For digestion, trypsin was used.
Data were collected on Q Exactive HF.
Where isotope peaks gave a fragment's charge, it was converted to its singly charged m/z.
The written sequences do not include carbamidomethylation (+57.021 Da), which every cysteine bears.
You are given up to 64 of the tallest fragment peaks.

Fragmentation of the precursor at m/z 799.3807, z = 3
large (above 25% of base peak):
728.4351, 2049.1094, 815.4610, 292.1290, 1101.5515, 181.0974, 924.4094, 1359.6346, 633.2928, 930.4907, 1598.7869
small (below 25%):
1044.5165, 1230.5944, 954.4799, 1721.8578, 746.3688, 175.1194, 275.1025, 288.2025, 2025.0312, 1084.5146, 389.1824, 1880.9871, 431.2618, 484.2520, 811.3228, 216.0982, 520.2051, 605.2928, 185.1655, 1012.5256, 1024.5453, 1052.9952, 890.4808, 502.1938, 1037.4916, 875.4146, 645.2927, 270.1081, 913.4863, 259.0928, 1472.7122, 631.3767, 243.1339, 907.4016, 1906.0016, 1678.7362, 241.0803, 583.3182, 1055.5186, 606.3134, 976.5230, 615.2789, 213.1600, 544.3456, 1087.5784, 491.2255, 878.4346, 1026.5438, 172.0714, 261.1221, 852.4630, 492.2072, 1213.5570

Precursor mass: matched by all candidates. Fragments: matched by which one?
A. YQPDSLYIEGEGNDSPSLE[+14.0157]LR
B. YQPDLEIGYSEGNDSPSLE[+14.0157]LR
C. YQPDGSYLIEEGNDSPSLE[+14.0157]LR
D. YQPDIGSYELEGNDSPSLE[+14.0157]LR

The answer is C, YQPDGSYLIEEGNDSPSLE[+14.0157]LR. Counting the matched b and y ions gives 14 for A, 14 for B, 18 for C and 16 for D.

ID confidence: 90%
Fragment assignments: 172.0714 -> int(GN); 175.1194 -> y1; 241.0803 -> int(EE-18); 243.1339 -> int(IE); 259.0928 -> int(EE); 270.1081 -> int(PDG); 275.1025 -> b2-17; 288.2025 -> y2; 292.1290 -> b2; 389.1824 -> b3; 431.2618 -> y3; 520.2051 -> int(PDGSY); 544.3456 -> y4; 631.3767 -> y5; 728.4351 -> y6; 811.3228 -> b7; 815.4610 -> y7; 924.4094 -> b8; 930.4907 -> y8; 1037.4916 -> b9; 1052.9952 -> y19(2+); 1084.5146 -> y10-17; 1101.5515 -> y10; 1213.5570 -> y11-17; 1230.5944 -> y11; 1359.6346 -> y12; 1472.7122 -> y13